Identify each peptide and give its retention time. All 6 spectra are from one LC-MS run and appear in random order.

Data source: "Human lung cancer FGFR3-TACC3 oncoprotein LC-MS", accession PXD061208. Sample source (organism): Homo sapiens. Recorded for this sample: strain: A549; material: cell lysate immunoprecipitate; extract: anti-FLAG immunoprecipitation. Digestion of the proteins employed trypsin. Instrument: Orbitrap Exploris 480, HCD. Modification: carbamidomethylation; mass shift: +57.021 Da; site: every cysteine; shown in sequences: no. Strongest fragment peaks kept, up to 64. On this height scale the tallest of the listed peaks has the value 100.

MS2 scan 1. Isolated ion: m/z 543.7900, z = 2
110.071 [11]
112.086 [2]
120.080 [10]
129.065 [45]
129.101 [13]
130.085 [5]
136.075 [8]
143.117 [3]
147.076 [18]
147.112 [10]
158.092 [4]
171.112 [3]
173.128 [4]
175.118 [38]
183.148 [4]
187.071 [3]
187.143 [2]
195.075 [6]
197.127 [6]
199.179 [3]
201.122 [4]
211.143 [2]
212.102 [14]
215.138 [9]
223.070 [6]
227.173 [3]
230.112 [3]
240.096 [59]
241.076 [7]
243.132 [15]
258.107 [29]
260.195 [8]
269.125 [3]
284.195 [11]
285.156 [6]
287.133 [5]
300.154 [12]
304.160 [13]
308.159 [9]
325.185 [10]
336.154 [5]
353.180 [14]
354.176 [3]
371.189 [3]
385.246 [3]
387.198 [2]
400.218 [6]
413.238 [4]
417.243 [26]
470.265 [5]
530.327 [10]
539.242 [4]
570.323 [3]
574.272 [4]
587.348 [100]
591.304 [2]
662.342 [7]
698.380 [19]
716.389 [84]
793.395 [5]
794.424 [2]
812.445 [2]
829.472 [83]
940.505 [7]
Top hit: EQLEGLLER [0.99]
Explained peaks:
110.071 [11] unknown
112.086 [2] Imm-R-NH3
120.080 [10] unknown
129.065 [45] unknown
129.101 [13] unknown
130.085 [5] unknown
136.075 [8] unknown
143.117 [3] internal GL-CO
147.076 [18] unknown
147.112 [10] unknown
158.092 [4] y1-NH3+
171.112 [3] internal GL
173.128 [4] unknown
175.118 [38] y1+
183.148 [4] unknown
187.071 [3] internal EG
187.143 [2] unknown
195.075 [6] unknown
197.127 [6] unknown
199.179 [3] internal LL-CO
201.122 [4] unknown
211.143 [2] unknown
212.102 [14] unknown
215.138 [9] internal LE-CO
223.070 [6] unknown
227.173 [3] internal LL
230.112 [3] a2+
240.096 [59] b2-H2O+
241.076 [7] unknown
243.132 [15] internal LE
258.107 [29] b2+
260.195 [8] unknown
269.125 [3] unknown
284.195 [11] internal GLL
285.156 [6] unknown
287.133 [5] y2-NH3+
300.154 [12] internal LEG
304.160 [13] y2+
308.159 [9] unknown
325.185 [10] unknown
336.154 [5] unknown
353.180 [14] b3-H2O+
354.176 [3] unknown
371.189 [3] b3+
385.246 [3] unknown
387.198 [2] unknown
400.218 [6] y3-NH3+
413.238 [4] internal LEGL
417.243 [26] y3+
470.265 [5] y8-H2O++
530.327 [10] y4+
539.242 [4] b5-H2O+
570.323 [3] y5-NH3+
574.272 [4] unknown
587.348 [100] y5+
591.304 [2] unknown
662.342 [7] unknown
698.380 [19] y6-H2O+
716.389 [84] y6+
793.395 [5] unknown
794.424 [2] unknown
812.445 [2] y7-NH3+
829.472 [83] y7+
940.505 [7] y8-NH3+
RT (min): 37.6

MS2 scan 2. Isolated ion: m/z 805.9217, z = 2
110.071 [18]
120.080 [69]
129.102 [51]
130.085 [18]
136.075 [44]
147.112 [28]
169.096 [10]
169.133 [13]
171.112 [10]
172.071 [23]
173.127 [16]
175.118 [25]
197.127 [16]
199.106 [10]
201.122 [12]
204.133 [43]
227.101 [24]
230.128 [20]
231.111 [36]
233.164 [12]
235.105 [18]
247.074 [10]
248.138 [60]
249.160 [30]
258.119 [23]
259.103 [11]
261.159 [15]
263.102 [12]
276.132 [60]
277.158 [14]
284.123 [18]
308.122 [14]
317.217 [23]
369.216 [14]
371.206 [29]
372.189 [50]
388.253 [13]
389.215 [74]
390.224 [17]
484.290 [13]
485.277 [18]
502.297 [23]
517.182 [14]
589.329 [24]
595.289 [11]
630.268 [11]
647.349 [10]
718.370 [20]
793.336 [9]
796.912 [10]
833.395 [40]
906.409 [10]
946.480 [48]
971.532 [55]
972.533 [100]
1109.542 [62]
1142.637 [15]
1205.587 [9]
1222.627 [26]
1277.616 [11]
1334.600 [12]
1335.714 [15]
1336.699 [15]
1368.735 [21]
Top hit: QFLLYLDESNALGK [0.99]
Explained peaks:
110.071 [18] unknown
120.080 [69] Imm-F
129.102 [51] y1-H2O+
130.085 [18] y1-NH3+
136.075 [44] Imm-Y
147.112 [28] y1+
169.096 [10] unknown
169.133 [13] unknown
171.112 [10] internal LG
172.071 [23] unknown
173.127 [16] unknown
175.118 [25] unknown
197.127 [16] unknown
199.106 [10] unknown
201.122 [12] unknown
204.133 [43] y2+
227.101 [24] unknown
230.128 [20] unknown
231.111 [36] unknown
233.164 [12] internal FL-CO
235.105 [18] unknown
247.074 [10] unknown
248.138 [60] a2+
249.160 [30] unknown
258.119 [23] b2-H2O+
259.103 [11] b2-NH3+
261.159 [15] internal FL
263.102 [12] unknown
276.132 [60] b2+
277.158 [14] unknown
284.123 [18] unknown
308.122 [14] unknown
317.217 [23] y3+
369.216 [14] unknown
371.206 [29] b3-H2O+
372.189 [50] b3-NH3+
388.253 [13] y4+
389.215 [74] b3+
390.224 [17] unknown
484.290 [13] b4-H2O+
485.277 [18] b4-NH3+
502.297 [23] b4+
517.182 [14] unknown
589.329 [24] y6+
595.289 [11] unknown
630.268 [11] unknown
647.349 [10] b5-H2O+
718.370 [20] y7+
793.336 [9] unknown
796.912 [10] precursor-H2O++
833.395 [40] y8+
906.409 [10] unknown
946.480 [48] y9+
971.532 [55] unknown
972.533 [100] unknown
1109.542 [62] b9+
1142.637 [15] unknown
1205.587 [9] b10-H2O+
1222.627 [26] y11+
1277.616 [11] unknown
1334.600 [12] unknown
1335.714 [15] y12+
1336.699 [15] unknown
1368.735 [21] unknown
RT (min): 50.5

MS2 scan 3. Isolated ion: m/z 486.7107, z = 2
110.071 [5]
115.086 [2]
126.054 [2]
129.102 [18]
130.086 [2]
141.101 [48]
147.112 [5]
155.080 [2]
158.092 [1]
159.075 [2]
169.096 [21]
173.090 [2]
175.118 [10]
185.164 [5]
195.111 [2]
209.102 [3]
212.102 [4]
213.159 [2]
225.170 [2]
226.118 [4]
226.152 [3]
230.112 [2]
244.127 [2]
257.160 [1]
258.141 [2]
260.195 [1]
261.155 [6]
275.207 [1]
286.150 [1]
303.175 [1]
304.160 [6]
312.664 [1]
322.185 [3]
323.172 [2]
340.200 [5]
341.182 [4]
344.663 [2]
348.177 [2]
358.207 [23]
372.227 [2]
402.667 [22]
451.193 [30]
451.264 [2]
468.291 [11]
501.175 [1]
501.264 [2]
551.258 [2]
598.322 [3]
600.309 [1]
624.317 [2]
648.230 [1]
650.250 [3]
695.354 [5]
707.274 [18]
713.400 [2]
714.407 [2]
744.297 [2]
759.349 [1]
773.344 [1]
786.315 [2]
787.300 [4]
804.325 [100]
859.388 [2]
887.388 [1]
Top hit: APPGGCEER [0.99]
Explained peaks:
110.071 [5] unknown
115.086 [2] unknown
126.054 [2] unknown
129.102 [18] unknown
130.086 [2] unknown
141.101 [48] a2+
147.112 [5] unknown
155.080 [2] internal PG
158.092 [1] y1-NH3+
159.075 [2] unknown
169.096 [21] b2+
173.090 [2] unknown
175.118 [10] y1+
185.164 [5] unknown
195.111 [2] internal PP
209.102 [3] unknown
212.102 [4] internal PGG
213.159 [2] unknown
225.170 [2] unknown
226.118 [4] unknown
226.152 [3] unknown
230.112 [2] unknown
244.127 [2] unknown
257.160 [1] unknown
258.141 [2] unknown
260.195 [1] unknown
261.155 [6] unknown
275.207 [1] unknown
286.150 [1] y2-H2O+
303.175 [1] unknown
304.160 [6] y2+
312.664 [1] unknown
322.185 [3] unknown
323.172 [2] b4+
340.200 [5] unknown
341.182 [4] unknown
344.663 [2] unknown
348.177 [2] unknown
358.207 [23] unknown
372.227 [2] unknown
402.667 [22] y7++
451.193 [30] y8++
451.264 [2] unknown
468.291 [11] unknown
501.175 [1] internal PGGCE
501.264 [2] unknown
551.258 [2] unknown
598.322 [3] unknown
600.309 [1] unknown
624.317 [2] unknown
648.230 [1] unknown
650.250 [3] y5+
695.354 [5] unknown
707.274 [18] y6+
713.400 [2] unknown
714.407 [2] unknown
744.297 [2] unknown
759.349 [1] unknown
773.344 [1] unknown
786.315 [2] y7-H2O+
787.300 [4] y7-NH3+
804.325 [100] y7+
859.388 [2] unknown
887.388 [1] unknown
RT (min): 12.1

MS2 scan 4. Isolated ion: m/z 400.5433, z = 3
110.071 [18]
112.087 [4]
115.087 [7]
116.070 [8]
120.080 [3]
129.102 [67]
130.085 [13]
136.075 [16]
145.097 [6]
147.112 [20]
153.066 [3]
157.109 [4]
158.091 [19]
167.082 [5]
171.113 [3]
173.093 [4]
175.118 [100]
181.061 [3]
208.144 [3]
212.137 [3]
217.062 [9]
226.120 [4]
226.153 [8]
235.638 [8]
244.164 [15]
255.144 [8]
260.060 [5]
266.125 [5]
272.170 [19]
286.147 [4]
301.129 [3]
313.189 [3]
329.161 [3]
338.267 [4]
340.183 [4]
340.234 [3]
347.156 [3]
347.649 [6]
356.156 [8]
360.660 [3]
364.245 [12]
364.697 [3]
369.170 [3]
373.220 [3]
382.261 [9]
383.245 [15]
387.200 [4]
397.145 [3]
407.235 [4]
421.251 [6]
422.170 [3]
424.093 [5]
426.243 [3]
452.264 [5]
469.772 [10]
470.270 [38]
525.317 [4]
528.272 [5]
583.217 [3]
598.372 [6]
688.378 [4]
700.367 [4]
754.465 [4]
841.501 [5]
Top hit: M(+15.99)NPSGVKPTPR [0.99]
Explained peaks:
110.071 [18] unknown
112.087 [4] Imm-R-NH3
115.087 [7] unknown
116.070 [8] unknown
120.080 [3] unknown
129.102 [67] unknown
130.085 [13] unknown
136.075 [16] unknown
145.097 [6] unknown
147.112 [20] unknown
153.066 [3] unknown
157.109 [4] y1-H2O+
158.091 [19] y1-NH3+
167.082 [5] unknown
171.113 [3] unknown
173.093 [4] unknown
175.118 [100] y1+
181.061 [3] unknown
208.144 [3] unknown
212.137 [3] unknown
217.062 [9] unknown
226.120 [4] unknown
226.153 [8] unknown
235.638 [8] y4++
244.164 [15] unknown
255.144 [8] y2-NH3+
260.060 [5] unknown
266.125 [5] unknown
272.170 [19] y2+
286.147 [4] unknown
301.129 [3] unknown
313.189 [3] unknown
329.161 [3] unknown
338.267 [4] unknown
340.183 [4] unknown
340.234 [3] unknown
347.156 [3] unknown
347.649 [6] unknown
356.156 [8] internal NPSG
360.660 [3] unknown
364.245 [12] unknown
364.697 [3] unknown
369.170 [3] unknown
373.220 [3] y3+
382.261 [9] unknown
383.245 [15] unknown
387.200 [4] unknown
397.145 [3] unknown
407.235 [4] unknown
421.251 [6] y8++
422.170 [3] unknown
424.093 [5] unknown
426.243 [3] unknown
452.264 [5] y4-H2O+
469.772 [10] y9++
470.270 [38] y4+
525.317 [4] unknown
528.272 [5] unknown
583.217 [3] unknown
598.372 [6] y5+
688.378 [4] unknown
700.367 [4] unknown
754.465 [4] y7+
841.501 [5] y8+
RT (min): 14.2

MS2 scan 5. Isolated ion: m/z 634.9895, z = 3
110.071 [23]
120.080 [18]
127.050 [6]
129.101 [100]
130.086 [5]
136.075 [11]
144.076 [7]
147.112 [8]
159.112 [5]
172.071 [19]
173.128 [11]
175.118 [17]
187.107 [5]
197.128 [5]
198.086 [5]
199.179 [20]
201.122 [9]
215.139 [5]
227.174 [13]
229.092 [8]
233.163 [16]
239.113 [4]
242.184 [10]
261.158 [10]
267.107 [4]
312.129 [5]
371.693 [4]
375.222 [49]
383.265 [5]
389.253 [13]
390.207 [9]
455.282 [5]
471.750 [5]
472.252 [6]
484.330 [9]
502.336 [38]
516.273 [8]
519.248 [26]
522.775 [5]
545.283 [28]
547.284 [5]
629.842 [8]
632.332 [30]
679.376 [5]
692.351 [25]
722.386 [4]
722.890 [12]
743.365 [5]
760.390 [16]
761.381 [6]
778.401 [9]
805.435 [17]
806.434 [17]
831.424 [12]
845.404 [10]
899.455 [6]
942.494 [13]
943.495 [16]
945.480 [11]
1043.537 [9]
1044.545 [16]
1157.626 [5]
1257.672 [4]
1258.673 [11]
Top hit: LLLDMGSDINAQIETNR [0.99]
Explained peaks:
110.071 [23] unknown
120.080 [18] unknown
127.050 [6] unknown
129.101 [100] unknown
130.086 [5] unknown
136.075 [11] unknown
144.076 [7] unknown
147.112 [8] unknown
159.112 [5] unknown
172.071 [19] unknown
173.128 [11] unknown
175.118 [17] y1+
187.107 [5] unknown
197.128 [5] unknown
198.086 [5] unknown
199.179 [20] a2+
201.122 [9] unknown
215.139 [5] unknown
227.174 [13] b2+
229.092 [8] unknown
233.163 [16] unknown
239.113 [4] unknown
242.184 [10] unknown
261.158 [10] unknown
267.107 [4] unknown
312.129 [5] unknown
371.693 [4] y6-H2O++
375.222 [49] unknown
383.265 [5] unknown
389.253 [13] unknown
390.207 [9] y3+
455.282 [5] b4+
471.750 [5] unknown
472.252 [6] unknown
484.330 [9] unknown
502.336 [38] unknown
516.273 [8] unknown
519.248 [26] y4+
522.775 [5] unknown
545.283 [28] unknown
547.284 [5] unknown
629.842 [8] unknown
632.332 [30] y5+
679.376 [5] unknown
692.351 [25] unknown
722.386 [4] unknown
722.890 [12] unknown
743.365 [5] y6-NH3+
760.390 [16] y6+
761.381 [6] unknown
778.401 [9] unknown
805.435 [17] unknown
806.434 [17] unknown
831.424 [12] y7+
845.404 [10] b8+
899.455 [6] unknown
942.494 [13] unknown
943.495 [16] unknown
945.480 [11] unknown
1043.537 [9] unknown
1044.545 [16] unknown
1157.626 [5] unknown
1257.672 [4] unknown
1258.673 [11] unknown
Probably co-isolated: NGGTQSVTLTHLFPLCR [z=3] - b2+ 172.071, b3+ 229.092, y4+ 545.283, y5+ 692.351, y6+ 805.435, y7+ 942.494, y8+ 1043.537, y10+ 1257.672
RT (min): 47.1

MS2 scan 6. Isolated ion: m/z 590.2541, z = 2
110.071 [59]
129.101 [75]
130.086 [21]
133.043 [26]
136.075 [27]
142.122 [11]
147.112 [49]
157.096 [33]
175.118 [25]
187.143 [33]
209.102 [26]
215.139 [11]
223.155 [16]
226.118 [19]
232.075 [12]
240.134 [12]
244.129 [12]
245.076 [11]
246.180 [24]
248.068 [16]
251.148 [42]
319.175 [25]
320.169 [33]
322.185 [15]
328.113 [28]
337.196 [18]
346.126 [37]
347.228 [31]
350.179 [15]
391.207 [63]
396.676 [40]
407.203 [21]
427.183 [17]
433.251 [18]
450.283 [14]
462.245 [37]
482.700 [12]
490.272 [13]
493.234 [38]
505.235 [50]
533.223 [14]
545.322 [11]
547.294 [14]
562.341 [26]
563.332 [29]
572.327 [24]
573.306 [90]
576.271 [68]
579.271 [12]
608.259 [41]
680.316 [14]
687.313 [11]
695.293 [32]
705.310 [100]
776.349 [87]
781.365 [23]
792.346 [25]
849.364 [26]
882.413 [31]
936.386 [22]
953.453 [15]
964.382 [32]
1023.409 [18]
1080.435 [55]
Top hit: VGSCAEAGEGSR [0.99]
Explained peaks:
110.071 [59] unknown
129.101 [75] a2+
130.086 [21] unknown
133.043 [26] Imm-C(cam)
136.075 [27] unknown
142.122 [11] unknown
147.112 [49] unknown
157.096 [33] b2+
175.118 [25] y1+
187.143 [33] unknown
209.102 [26] unknown
215.139 [11] unknown
223.155 [16] unknown
226.118 [19] b3-H2O+
232.075 [12] unknown
240.134 [12] unknown
244.129 [12] b3+
245.076 [11] unknown
246.180 [24] unknown
248.068 [16] unknown
251.148 [42] unknown
319.175 [25] y3+
320.169 [33] unknown
322.185 [15] unknown
328.113 [28] unknown
337.196 [18] unknown
346.126 [37] unknown
347.228 [31] unknown
350.179 [15] unknown
391.207 [63] unknown
396.676 [40] unknown
407.203 [21] unknown
427.183 [17] unknown
433.251 [18] unknown
450.283 [14] unknown
462.245 [37] unknown
482.700 [12] unknown
490.272 [13] unknown
493.234 [38] unknown
505.235 [50] y5+
533.223 [14] unknown
545.322 [11] unknown
547.294 [14] unknown
562.341 [26] unknown
563.332 [29] unknown
572.327 [24] unknown
573.306 [90] unknown
576.271 [68] y6+
579.271 [12] unknown
608.259 [41] unknown
680.316 [14] unknown
687.313 [11] unknown
695.293 [32] unknown
705.310 [100] y7+
776.349 [87] y8+
781.365 [23] unknown
792.346 [25] unknown
849.364 [26] unknown
882.413 [31] unknown
936.386 [22] y9+
953.453 [15] unknown
964.382 [32] unknown
1023.409 [18] y10+
1080.435 [55] y11+
RT (min): 13.4